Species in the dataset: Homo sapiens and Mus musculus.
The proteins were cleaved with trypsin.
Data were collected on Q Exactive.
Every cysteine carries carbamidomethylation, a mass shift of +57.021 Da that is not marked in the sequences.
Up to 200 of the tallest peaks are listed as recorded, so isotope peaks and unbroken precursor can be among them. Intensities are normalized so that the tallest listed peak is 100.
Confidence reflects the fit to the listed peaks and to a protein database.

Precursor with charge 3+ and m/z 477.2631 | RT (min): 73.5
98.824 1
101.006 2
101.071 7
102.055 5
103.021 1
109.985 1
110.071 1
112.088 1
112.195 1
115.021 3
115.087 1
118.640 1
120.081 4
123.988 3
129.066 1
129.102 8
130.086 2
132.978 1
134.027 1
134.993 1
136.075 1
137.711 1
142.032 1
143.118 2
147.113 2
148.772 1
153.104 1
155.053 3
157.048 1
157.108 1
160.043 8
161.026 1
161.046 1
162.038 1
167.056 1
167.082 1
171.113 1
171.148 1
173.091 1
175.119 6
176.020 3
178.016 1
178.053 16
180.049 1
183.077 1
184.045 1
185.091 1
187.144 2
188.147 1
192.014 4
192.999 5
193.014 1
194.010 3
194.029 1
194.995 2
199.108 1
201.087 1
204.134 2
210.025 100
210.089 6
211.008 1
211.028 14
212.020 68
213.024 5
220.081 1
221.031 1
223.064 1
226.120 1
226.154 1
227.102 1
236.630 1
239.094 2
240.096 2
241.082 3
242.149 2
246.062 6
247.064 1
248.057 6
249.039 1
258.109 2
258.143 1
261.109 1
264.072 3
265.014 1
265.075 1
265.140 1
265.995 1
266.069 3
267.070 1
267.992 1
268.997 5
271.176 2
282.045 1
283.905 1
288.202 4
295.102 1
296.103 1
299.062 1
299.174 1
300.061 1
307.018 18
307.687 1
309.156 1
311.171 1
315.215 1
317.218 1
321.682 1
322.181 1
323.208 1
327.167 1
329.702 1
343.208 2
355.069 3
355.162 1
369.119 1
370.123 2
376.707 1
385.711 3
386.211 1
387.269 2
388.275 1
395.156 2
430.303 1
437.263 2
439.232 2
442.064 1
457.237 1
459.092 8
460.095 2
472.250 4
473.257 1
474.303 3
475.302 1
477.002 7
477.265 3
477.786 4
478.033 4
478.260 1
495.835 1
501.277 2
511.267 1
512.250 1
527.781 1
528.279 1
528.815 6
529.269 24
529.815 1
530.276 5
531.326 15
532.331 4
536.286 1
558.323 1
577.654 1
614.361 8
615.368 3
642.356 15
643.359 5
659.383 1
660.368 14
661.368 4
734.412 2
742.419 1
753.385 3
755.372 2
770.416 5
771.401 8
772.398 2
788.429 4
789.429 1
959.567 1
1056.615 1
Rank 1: RSVEGLQEGSVLR (prob. 0.99)
Theoretical neutral mass: 1428.7685 Da
Error: -0.7 ppm
Share of listed intensity explained: 29%
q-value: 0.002
Peptide ends: one end was not made by the enzyme
Order taken from the database: R1-V3
Interpreted peaks:
101.071,immonium Q
102.055,immonium E
112.088,immonium R-NH3
157.108,y_1-H2O
175.119,y_1
236.630,b_4^2
265.140,b_5^2
271.176,y_2-NH3
288.202,y_2
315.215,a_3
321.682,b_6^2
343.208,b_3
376.707,b_7-H2O^2
385.711,b_7^2
386.211,b_7^2 iso1
387.269,y_3
472.250,b_4
473.257,b_4 iso1
474.303,y_4
475.302,y_4 iso1
477.265,parent^3
501.277,a_5
511.267,b_5-H2O
512.250,b_5-NH3
529.269,b_5
530.276,b_5 iso1
531.326,y_5
532.331,y_5 iso1
614.361,a_6
615.368,a_6 iso1
642.356,b_6
643.359,b_6 iso1
660.368,y_6
661.368,y_6 iso1
742.419,a_7
753.385,b_7-NH3
770.416,b_7
771.401,y_7-NH3
772.398,y_7-NH3 iso1
788.429,y_7
789.429,y_7 iso1